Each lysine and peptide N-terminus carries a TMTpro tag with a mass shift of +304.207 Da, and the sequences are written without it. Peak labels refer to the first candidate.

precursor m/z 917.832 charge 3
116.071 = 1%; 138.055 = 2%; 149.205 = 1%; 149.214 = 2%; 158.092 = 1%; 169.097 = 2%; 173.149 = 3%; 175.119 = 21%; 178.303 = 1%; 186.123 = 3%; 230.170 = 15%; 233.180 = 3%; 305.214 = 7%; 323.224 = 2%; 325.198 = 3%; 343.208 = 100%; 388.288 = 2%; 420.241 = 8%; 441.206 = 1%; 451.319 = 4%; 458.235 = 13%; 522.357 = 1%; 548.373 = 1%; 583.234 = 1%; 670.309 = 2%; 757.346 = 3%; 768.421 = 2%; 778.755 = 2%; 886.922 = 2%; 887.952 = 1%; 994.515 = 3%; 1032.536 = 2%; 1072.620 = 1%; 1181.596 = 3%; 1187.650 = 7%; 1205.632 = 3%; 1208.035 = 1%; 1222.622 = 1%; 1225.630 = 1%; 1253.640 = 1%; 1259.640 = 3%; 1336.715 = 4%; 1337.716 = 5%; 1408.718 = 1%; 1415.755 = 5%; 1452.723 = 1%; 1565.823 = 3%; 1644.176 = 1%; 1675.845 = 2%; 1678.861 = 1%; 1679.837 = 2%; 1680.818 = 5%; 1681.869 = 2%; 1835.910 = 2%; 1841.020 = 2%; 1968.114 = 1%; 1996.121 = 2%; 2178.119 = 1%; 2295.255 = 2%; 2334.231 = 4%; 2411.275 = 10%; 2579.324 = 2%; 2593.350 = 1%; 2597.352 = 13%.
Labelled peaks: {"158.09": "y1-17", "169.10": "internal PA", "175.12": "y1", "305.21": "whole tag", "325.20": "y3-18", "343.21": "y3", "420.24": "b1", "441.21": "y4-17", "458.24": "y4", "670.31": "y6", "757.35": "y7", "768.42": "internal GKYD", "1072.62": "b4", "1187.65": "b5", "1336.72": "y9", "1337.72": "y9 isotope", "1415.76": "b7", "1679.84": "y12"}
Top candidate: N[+0.9840]GKYDLDFKSPDDPAR
Estimated confidence: 99%
Modifications: deamidation on N1; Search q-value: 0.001; Protein: Beta-enolase (Eno3, P21550); Location: 254-269; Taxon: Mus musculus; Observed mass: 2750.474 Da

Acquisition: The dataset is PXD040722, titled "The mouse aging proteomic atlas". The sample was taken from Mus musculus. The sample: strain: C57BL/6J; genotype: wild type; mixed in run: ages 6, 15, 24 and 30 months. Proteins were subjected to digestion with trypsin. Tandem mass spectra were obtained on Orbitrap Fusion Lumos.